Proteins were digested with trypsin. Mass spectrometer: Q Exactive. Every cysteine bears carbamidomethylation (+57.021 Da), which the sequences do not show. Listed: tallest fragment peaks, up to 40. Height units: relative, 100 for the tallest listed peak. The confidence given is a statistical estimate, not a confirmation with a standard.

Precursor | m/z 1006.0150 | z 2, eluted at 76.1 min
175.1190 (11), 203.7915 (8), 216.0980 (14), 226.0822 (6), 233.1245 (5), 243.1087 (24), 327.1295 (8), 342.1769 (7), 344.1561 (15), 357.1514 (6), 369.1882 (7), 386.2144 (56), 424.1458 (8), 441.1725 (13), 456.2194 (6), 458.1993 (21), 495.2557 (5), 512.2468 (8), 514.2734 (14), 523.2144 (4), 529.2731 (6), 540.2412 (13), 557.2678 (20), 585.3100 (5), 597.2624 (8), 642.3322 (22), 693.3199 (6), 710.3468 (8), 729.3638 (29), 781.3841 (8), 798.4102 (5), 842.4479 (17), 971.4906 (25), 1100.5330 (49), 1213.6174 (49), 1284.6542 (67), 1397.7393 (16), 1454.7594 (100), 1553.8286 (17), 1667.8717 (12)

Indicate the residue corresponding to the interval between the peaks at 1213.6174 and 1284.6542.
The match is alanine (A): gap 71.0368, residue mass 71.0371.

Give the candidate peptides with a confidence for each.
TNQNVGLAIEELSGAQPNR
Confidence in the match: near certain

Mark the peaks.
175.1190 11 y1
203.7915 8 unassigned
216.0980 14 b2
226.0822 6 unassigned
233.1245 5 unassigned
243.1087 24 internal NQ
327.1295 8 b3-17
342.1769 7 internal QNV
344.1561 15 b3
357.1514 6 internal NQN
369.1882 7 y3-17
386.2144 56 y3
424.1458 8 unassigned
441.1725 13 b4-17
456.2194 6 internal NQNV
458.1993 21 b4
495.2557 5 unassigned
512.2468 8 unassigned
514.2734 14 y4
523.2144 4 unassigned
529.2731 6 a5
540.2412 13 b5-17
557.2678 20 b5
585.3100 5 y5
597.2624 8 b6-17
642.3322 22 y6
693.3199 6 unassigned
710.3468 8 b7-17
729.3638 29 y7
781.3841 8 b8-17
798.4102 5 b8
842.4479 17 y8
971.4906 25 y9
1100.5330 49 y10
1213.6174 49 y11
1284.6542 67 y12
1397.7393 16 y13
1454.7594 100 y14
1553.8286 17 y15
1667.8717 12 y16